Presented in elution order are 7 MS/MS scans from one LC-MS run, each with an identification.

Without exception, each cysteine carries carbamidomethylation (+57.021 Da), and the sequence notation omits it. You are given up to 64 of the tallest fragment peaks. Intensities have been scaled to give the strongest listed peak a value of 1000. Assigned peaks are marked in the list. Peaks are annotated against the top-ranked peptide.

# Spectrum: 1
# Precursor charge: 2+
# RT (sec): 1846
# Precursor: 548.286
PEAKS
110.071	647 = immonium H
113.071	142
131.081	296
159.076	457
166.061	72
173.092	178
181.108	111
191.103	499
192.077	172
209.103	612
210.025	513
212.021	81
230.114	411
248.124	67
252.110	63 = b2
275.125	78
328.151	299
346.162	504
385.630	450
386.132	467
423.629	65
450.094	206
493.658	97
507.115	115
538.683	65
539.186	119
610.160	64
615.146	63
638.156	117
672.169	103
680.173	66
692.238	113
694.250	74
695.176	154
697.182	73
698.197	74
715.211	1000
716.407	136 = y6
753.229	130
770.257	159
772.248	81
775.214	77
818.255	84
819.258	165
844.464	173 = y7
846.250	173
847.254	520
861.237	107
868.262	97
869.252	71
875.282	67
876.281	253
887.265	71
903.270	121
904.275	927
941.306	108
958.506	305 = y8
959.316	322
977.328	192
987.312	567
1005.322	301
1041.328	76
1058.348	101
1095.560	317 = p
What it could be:
#1 HNQSIVNQR: probable, 90%

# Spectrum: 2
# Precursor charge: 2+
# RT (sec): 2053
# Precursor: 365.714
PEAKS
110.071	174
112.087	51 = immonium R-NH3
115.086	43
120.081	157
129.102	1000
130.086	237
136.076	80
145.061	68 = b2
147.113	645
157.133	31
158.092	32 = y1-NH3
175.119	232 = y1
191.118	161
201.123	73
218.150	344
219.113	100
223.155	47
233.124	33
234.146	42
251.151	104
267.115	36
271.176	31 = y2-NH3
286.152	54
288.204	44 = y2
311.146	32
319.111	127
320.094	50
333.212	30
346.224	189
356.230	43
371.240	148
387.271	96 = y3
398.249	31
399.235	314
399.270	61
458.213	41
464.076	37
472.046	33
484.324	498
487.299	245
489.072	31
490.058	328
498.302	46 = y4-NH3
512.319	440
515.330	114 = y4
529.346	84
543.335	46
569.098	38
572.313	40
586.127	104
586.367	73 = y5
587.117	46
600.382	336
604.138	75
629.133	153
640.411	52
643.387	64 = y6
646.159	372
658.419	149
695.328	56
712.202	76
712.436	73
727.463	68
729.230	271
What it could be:
#1 SGAQVIR: probable, 90%

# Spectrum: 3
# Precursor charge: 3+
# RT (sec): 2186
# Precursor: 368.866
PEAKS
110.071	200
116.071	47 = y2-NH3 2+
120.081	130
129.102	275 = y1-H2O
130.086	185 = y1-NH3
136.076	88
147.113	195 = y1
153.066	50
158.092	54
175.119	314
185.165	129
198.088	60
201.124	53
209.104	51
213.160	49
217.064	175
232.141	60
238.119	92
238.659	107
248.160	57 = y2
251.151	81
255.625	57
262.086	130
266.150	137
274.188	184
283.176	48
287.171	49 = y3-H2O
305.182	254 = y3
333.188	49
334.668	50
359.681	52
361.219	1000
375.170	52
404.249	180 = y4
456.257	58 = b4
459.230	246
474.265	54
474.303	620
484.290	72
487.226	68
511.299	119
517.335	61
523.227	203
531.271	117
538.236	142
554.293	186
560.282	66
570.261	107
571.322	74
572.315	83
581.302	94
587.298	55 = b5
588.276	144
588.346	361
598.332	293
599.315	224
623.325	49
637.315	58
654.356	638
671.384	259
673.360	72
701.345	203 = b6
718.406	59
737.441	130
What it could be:
#1 LREGMNVGTK: probable, 90%

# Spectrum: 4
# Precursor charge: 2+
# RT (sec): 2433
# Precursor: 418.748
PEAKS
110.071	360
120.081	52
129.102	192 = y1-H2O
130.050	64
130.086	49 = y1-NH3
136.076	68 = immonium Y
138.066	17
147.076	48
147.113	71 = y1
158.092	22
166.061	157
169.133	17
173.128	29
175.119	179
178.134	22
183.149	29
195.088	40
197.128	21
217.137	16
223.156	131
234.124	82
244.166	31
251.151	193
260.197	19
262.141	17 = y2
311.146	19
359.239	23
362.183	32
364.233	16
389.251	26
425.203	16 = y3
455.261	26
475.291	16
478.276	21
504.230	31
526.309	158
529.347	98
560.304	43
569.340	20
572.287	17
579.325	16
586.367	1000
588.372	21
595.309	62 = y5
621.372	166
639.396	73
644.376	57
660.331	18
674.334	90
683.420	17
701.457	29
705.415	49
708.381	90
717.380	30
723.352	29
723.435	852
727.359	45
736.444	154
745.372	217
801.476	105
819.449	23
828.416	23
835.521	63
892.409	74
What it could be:
#1 KIGLYDK: probable, 90%

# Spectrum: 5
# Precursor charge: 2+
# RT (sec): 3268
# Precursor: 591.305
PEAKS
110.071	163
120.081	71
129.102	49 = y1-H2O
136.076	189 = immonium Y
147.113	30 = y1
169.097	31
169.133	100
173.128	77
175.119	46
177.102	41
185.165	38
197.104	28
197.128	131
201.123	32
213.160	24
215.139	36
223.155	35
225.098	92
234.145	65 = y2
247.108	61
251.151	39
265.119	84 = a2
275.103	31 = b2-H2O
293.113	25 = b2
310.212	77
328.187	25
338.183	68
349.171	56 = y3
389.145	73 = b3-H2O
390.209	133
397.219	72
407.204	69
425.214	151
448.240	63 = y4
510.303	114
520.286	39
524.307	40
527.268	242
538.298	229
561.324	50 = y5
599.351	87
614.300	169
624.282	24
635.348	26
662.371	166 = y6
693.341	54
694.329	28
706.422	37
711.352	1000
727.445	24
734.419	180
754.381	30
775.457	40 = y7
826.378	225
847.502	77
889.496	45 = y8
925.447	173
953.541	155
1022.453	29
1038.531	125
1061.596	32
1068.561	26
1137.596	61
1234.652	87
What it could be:
#1 EYNITIVDSK: secure, 99%
Looks chimeric with: YDNFYDPEKPVIDR [z=3] - 175.119 is y1 | 599.351 is y5 | 727.445 is y6 | 953.541 is y8 | 1068.561 is y9

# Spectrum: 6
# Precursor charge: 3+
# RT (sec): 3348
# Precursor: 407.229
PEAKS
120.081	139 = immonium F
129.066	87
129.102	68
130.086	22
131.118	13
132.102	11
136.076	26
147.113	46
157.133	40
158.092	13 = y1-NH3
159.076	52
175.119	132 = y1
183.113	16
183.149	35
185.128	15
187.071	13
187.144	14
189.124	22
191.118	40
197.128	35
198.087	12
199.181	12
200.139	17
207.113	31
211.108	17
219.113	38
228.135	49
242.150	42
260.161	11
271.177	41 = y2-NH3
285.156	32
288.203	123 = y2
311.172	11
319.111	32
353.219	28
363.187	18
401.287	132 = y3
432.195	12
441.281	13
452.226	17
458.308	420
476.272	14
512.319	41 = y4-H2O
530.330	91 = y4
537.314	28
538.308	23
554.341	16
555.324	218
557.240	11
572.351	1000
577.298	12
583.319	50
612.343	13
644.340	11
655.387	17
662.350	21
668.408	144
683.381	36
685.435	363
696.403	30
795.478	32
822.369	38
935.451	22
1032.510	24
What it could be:
#1 LKDEGFEILR: probable, 90%

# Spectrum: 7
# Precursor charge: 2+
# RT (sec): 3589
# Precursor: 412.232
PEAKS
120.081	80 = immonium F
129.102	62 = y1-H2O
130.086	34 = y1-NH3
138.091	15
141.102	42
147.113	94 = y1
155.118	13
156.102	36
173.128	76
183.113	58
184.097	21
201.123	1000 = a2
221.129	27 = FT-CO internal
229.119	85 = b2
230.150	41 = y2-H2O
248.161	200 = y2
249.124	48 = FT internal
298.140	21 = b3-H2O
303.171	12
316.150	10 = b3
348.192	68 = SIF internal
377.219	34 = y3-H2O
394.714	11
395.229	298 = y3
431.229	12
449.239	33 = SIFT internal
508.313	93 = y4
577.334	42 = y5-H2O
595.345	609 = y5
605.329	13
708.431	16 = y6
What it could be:
#1 DLSIFTK: secure, 99%

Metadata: Proteolytic enzyme: trypsin. Instrument = Orbitrap Exploris 480.